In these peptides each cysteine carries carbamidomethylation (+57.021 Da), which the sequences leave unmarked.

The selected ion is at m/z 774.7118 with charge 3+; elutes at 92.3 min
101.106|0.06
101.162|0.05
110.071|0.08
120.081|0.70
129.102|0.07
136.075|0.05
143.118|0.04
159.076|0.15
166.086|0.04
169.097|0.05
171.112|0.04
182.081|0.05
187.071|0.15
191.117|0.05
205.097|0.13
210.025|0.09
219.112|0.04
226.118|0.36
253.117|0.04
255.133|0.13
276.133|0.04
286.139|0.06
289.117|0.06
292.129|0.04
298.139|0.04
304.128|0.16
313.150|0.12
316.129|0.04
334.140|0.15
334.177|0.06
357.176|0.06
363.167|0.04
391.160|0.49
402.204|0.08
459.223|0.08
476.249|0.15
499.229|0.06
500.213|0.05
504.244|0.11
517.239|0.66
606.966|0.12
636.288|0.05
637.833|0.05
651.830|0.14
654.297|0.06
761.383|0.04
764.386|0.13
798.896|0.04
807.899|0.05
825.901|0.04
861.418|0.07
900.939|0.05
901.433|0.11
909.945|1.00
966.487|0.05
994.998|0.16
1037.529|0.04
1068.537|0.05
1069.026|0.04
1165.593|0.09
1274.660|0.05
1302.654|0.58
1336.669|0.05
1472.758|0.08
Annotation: 205.097 y1, 292.129 y2, 517.239 y4, 654.297 y5, 1037.529 y8, 1336.669 y11, 761.383 y13^2+, 825.901 y14^2+, 861.418 y15^2+, 909.945 y16^2+, 966.487 y17^2+, 994.998 y18^2+, 1068.537 y19^2+, 187.071 b2, 334.140 b3, 391.160 b4, 504.244 b5, 499.229 y4-18, 500.213 y4-17, 636.288 y5-18, 900.939 y16-18^2+, 901.433 y16-17^2+, 316.129 b3-18, 159.076 a2, 363.167 a4, 476.249 a5, 143.118 internal-GL-28, 169.097 internal-PA, 171.112 internal-GL, 191.117 internal-AF-28, 219.112 internal-AF, 226.118 internal-PQ, 276.133 internal-AFG, 298.139 internal-PAE, 313.150 internal-PQS, 110.071 imm. H, 120.081 imm. F
ID: DAFGLPAENAAVERNLHPQSW [99%]
Calculated mass: 2321.1189 Da
Mass error: -2.3 ppm
Bonds covered: 13 of 20
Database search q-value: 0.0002
Protein match: Leucine--tRNA ligase, mitochondrial (LARS2, Q15031)
Protein positions: 129-149
Species: Homo sapiens
Measured neutral mass: 2321.114 Da

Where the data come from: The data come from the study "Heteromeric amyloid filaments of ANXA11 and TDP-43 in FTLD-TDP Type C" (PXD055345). Organism(s): Homo sapiens. The sample: material: prefrontal cortex, sarkosyl-insoluble filament extract; clinical group: FTLD-TDP type C; extract: sarkosyl-insoluble, chymotrypsin digest; fraction: 1. Proteolytic enzyme: chymotrypsin. Instrument and fragmentation method: Q Exactive Plus, HCD.